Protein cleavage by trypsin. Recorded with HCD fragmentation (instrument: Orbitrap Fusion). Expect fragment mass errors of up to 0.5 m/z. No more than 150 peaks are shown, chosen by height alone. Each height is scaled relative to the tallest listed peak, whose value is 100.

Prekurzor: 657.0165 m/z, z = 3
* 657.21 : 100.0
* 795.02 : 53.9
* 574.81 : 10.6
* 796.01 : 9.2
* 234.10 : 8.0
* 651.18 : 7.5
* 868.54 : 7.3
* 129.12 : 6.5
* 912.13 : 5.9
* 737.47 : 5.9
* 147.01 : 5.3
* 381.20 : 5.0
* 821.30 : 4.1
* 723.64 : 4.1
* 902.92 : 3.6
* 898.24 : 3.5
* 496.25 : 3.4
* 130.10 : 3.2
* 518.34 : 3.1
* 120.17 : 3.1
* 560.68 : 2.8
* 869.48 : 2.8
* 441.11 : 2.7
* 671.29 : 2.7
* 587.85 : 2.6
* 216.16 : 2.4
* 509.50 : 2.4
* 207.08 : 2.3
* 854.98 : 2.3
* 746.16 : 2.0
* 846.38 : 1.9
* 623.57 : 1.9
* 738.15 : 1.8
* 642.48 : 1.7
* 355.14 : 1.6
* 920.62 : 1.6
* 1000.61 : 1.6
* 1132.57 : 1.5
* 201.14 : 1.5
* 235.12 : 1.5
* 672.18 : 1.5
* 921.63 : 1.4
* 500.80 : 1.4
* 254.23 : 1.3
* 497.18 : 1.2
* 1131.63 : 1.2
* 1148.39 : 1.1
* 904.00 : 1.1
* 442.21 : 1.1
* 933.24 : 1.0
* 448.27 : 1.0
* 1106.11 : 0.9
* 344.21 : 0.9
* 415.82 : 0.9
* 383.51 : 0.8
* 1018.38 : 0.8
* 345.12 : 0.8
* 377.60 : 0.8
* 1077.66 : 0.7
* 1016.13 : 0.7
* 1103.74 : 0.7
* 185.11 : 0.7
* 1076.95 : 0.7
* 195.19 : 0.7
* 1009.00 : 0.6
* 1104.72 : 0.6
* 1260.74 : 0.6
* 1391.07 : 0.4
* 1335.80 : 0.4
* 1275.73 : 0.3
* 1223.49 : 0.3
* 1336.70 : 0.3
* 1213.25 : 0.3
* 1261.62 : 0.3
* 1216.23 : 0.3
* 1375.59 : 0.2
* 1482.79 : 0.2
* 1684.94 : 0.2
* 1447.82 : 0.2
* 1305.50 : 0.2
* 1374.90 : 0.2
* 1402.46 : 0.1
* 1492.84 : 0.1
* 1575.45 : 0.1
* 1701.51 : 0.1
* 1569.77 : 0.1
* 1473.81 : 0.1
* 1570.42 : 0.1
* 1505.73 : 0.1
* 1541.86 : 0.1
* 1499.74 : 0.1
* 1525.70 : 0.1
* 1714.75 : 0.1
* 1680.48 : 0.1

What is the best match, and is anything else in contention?
  PRIEGRPGATLPPMDFSK (99%)

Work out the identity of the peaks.
120.17 is Imm-F; 129.12 is y1-H2O; 147.01 is y1; 216.16 is y2-H2O; 234.10 is y2; 254.23 is b2; 355.14 is b6 2+; 381.20 is y3; 574.81 is b11 2+; 623.57 is b12 2+; 651.18 is prec-H2O 3+; 795.02 is b15 2+; 821.30 is y7; 846.38 is b8-NH3; 868.54 is b16 2+; 902.92 is b17-H2O 2+; 912.13 is b17 2+; 1131.63 is b11-NH3

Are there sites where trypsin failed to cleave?
The enzyme failed to cut after R2, giving a count of 1.

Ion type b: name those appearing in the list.
b2, b6, b11, b12, b15, b16 and b17.